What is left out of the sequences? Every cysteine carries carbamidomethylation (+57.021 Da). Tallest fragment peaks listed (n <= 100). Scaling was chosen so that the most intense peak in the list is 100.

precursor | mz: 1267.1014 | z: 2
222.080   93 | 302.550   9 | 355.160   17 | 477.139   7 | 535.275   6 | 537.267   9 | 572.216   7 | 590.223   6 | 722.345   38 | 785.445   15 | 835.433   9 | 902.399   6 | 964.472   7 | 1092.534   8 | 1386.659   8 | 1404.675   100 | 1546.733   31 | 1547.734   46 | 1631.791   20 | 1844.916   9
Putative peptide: GSDCGIVNVNIPTNGAEIGGAFGGEK [90%]
Mods: only the fixed ones
Elemental formula: C106H169N31O39S
Calculated mass: 2532.1915 Da
Explained intensity: 52%
From protein: aldehyde dehydrogenase (NAD(+)) (KK1_034839, A0A151RMA7)
Species: Cajanus cajan
Measured neutral mass: 2532.188 Da
Matched peaks: 477.139 (b5); 537.267 (y5); 572.216 (b6-H2O); 590.223 (b6); 722.345 (y8); 835.433 (y9); 902.399 (b9); 964.472 (y10); 1092.534 (y12); 1386.659 (y15-H2O); 1404.675 (y15); 1631.791 (y17); 1844.916 (y19)

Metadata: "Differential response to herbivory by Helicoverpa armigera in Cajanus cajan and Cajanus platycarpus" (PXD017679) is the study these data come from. Sample origin: Cajanus cajan. Sample conditions: material: leaf. The digesting enzyme was trypsin. Measurements were performed with Q Exactive HF as the instrument.